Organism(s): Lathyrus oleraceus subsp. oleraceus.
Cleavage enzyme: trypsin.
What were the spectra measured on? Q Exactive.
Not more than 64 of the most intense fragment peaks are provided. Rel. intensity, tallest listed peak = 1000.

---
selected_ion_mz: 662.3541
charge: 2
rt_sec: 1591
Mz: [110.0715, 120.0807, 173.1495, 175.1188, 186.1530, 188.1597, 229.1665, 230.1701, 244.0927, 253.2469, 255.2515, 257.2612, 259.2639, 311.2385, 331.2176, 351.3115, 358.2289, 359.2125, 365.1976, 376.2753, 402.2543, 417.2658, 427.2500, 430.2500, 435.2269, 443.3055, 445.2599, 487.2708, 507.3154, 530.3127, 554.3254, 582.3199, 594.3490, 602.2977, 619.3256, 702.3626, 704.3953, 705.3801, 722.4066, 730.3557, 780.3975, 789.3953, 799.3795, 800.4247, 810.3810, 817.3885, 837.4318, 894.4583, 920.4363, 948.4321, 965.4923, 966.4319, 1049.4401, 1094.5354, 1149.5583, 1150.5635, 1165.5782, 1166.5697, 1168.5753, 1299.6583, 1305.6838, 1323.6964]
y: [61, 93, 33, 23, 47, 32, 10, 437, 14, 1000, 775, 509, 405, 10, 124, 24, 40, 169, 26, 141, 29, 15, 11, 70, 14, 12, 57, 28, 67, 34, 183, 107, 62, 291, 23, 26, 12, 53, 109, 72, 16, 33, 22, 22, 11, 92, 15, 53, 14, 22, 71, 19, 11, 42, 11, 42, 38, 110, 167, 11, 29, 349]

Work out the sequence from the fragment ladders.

The precursor at m/z 662.3541, charge 2+, has a neutral mass of 1322.694 Da.

y ladder (C-terminus first), start = water + proton (19.018):
y1 376.2753: +357.2575 = K(+229.16)
y2 507.3154: +131.0401 = M
y3 594.3490: +87.0336 = S
y4 722.4066: +128.0576 = Q
y5 837.4318: +115.0252 = D
y6 894.4583: +57.0265 = G
y7 965.4923: +71.0340 = A
Taking the last y ion from MH+ leaves 358.21 = E with the terminal +229.16

From the N-terminus, the b series, with one proton (1.007) as its origin:
b1 359.2125: +358.2052 = E with the terminal +229.16
b2 430.2500: +71.0375 = A
b3 487.2708: +57.0208 = G
b4 602.2977: +115.0269 = D
b5 730.3557: +128.0580 = Q
b6 817.3885: +87.0328 = S
b7 948.4321: +131.0436 = M
Last b -> MH+ - H2O (whole peptide): 357.26 = K(+229.16)

Match = [+229.1629]-EAGDQSMK[+229.1629], mass (calc.) = 1322.691 Da.

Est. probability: 99%
Fragment assignments: {"whole tag": 230.1701, "internal AGD": 244.0927, "a1": 331.2176, "b1": 359.2125, "y1": 376.2753, "a2": 402.2543, "b2": 430.2500, "b3": 487.2708, "y2": 507.3154, "y3": 594.3490, "b4": 602.2977, "a5": 702.3626, "y4-18": 704.3953, "y4-17": 705.3801, "y4": 722.4066, "b5": 730.3557, "a6": 789.3953, "b6-18": 799.3795, "b6": 817.3885, "y5": 837.4318, "y6": 894.4583, "a7": 920.4363, "b7": 948.4321, "y7": 965.4923, "parent": 1323.6964}